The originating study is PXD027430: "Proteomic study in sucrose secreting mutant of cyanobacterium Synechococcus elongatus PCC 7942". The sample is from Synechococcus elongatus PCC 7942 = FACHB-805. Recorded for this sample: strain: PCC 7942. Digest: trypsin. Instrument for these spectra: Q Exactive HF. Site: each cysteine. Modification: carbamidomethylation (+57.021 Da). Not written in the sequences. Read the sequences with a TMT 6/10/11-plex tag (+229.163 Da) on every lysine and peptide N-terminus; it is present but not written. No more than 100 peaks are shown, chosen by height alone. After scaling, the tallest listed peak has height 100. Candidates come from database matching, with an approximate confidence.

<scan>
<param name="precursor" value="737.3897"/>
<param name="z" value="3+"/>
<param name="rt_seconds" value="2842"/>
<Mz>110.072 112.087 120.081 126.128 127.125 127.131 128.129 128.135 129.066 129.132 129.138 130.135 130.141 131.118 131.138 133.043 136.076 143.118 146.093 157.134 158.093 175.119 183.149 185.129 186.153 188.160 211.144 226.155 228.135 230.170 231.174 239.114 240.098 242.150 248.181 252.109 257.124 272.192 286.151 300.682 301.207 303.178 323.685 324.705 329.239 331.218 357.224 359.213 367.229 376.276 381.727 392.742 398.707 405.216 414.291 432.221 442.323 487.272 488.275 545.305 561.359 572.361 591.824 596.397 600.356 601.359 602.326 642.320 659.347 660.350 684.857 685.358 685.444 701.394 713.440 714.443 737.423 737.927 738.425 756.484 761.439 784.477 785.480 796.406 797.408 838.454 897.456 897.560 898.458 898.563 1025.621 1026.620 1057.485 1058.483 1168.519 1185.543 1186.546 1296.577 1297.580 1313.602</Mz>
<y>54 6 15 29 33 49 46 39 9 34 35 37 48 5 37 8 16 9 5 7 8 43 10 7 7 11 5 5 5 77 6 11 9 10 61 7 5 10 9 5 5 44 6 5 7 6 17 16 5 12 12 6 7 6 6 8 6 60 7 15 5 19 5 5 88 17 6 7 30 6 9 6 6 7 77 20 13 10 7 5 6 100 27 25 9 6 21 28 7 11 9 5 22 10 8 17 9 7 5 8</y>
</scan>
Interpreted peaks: 175.119 y1, 303.178 y2, 432.221 y3, 545.305 y4, 659.347 y5, 796.406 y6, 398.707 y6²⁺, 897.456 y7, 1057.485 y8, 1185.543 y9, 1313.602 y10, 359.213 b1, 487.272 b2, 600.356 b3, 713.440 b4, 784.477 b5, 897.560 b6, 1025.621 b7, 158.093 y1-NH3, 286.151 y2-NH3, 642.320 y5-NH3, 1168.519 y9-NH3, 1296.577 y10-NH3, 331.218 a1, 572.361 a3, 685.444 a4, 756.484 a5, 157.134 internal LA-CO, 185.129 internal LA, 228.135 internal NL, 239.114 internal TH, 242.150 internal QI, 252.109 internal HN, 257.124 internal QQ, 110.072 H immonium, 112.087 R-NH3 immonium, 133.043 C(cam) immonium, 230.170 tag ion, 126.128 reporter ion, 127.125 reporter ion, 127.131 reporter ion, 128.129 reporter ion, 128.135 reporter ion, 129.132 reporter ion, 129.138 reporter ion, 130.135 reporter ion, 130.141 reporter ion, 131.138 reporter ion, 231.174 tag ion M+1, 488.275 b2 M+1, 601.359 b3 M+1, 660.350 y5 M+1, 714.443 b4 M+1, 785.480 b5 M+1, 797.408 y6 M+1, 898.458 y7 M+1, 898.563 b6 M+1, 1026.620 b7 M+1, 1058.483 y8 M+1, 1186.546 y9 M+1, 1297.580 y10-NH3 M+1
Best hit: EQILALQQCTHNLEQR (99%)
Modifications: only the fixed ones
Precursor mass error: -0.2 ppm
Explained intensity: 80%
Cleavages seen: 15 of 15
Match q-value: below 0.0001
Precursor neutral mass: 2209.147 Da
Stretches of unproven order: none